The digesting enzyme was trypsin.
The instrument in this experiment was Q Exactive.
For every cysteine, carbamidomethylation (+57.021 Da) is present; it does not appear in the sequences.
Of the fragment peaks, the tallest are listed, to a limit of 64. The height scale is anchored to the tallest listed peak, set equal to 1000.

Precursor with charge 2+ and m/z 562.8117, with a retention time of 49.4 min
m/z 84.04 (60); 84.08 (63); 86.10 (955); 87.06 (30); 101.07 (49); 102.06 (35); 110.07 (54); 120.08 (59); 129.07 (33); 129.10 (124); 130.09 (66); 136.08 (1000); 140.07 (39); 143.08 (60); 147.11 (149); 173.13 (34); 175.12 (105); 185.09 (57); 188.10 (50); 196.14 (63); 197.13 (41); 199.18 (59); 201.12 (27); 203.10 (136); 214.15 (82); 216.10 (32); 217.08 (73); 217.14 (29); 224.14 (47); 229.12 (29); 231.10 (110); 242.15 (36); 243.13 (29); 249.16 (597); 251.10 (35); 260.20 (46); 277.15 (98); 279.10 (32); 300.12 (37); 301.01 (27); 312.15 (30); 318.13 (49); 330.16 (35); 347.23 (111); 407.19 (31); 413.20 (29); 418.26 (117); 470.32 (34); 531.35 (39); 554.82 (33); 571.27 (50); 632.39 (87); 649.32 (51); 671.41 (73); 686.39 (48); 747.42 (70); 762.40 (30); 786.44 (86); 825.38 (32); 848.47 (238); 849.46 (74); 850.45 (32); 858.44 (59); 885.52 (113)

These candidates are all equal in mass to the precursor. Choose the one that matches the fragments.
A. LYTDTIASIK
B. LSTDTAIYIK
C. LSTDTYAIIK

(A)
In terms of matched b and y ions, the counts are 9 for A, 3 for B and 3 for C.

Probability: 0.99
Matched peaks:
84.08  imm. K-NH3
86.10  imm. L/I
129.10  y1-H2O
130.09  y1-NH3
136.08  imm. Y
147.11  y1
173.13  int. SI-CO
201.12  int. SI
217.08  int. TD
249.16  a2
260.20  y2
277.15  b2
300.12  int. TDT-H2O
312.15  int. DTI-H2O
318.13  int. TDT
330.16  int. DTI
347.23  y3
418.26  y4
531.35  y5
632.39  y6
747.42  y7
848.47  y8